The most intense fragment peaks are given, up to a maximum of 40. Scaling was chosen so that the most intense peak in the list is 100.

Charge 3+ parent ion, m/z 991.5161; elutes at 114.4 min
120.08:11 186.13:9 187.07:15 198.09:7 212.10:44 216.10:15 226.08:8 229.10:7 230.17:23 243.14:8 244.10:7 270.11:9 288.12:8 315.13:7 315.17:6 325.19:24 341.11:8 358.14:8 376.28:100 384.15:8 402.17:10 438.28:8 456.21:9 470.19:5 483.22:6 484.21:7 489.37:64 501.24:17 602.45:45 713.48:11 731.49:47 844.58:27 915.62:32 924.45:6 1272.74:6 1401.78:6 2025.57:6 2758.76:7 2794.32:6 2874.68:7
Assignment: DATNVGDEGGFAPNILENNEALELLK(tmt) 90%
Modified residues: a TMT 6/10/11-plex tag on K26
Molecular formula: C126[13C]4H207N32[15N]O46
Share of listed intensity explained: 90%
Cleavages seen: 11 of 25
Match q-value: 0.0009
Source protein: Beta-enolase (Eno3, P21550)
Location: 203-228
Observed mass: 2971.526 Da
Residues the ladder does not order: D1-A2, G6-E17, N18-E20
Peak labels:
120.08 Imm-F
187.07 b2
198.09 internal TN-H2O
212.10 internal PN
216.10 internal TN
226.08 internal EN-H2O
229.10 internal NN
230.17 tag ion
243.14 internal LE
244.10 internal EN
270.11 b3-H2O
288.12 b3
315.13 internal NEA
315.17 internal TNV
325.19 internal PNI
358.14 internal ENN
376.28 y1
384.15 b4-H2O
402.17 b4
438.28 internal PNIL
483.22 b5-H2O
484.21 b5-NH3
489.37 y2
501.24 b5
602.45 y3
713.48 y4-H2O
731.49 y4
844.58 y5
915.62 y6
1272.74 y9

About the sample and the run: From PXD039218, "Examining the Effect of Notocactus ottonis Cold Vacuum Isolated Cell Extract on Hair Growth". Skin proteins extracted, FASP trypsin digestion, TMT 10-plex labelling, basic pH reversed-phase stage-tip fractionation into 12 fractions, LC-MS/MS on Q Exactive. Sample conditions: organism: Mus musculus; material: skin; treatment: vehicle (propylene glycol, ethanol, water); time: 1 week; fraction: 4. The proteins had been digested by trypsin. Instrument used: Q Exactive. Fragmentation used: HCD.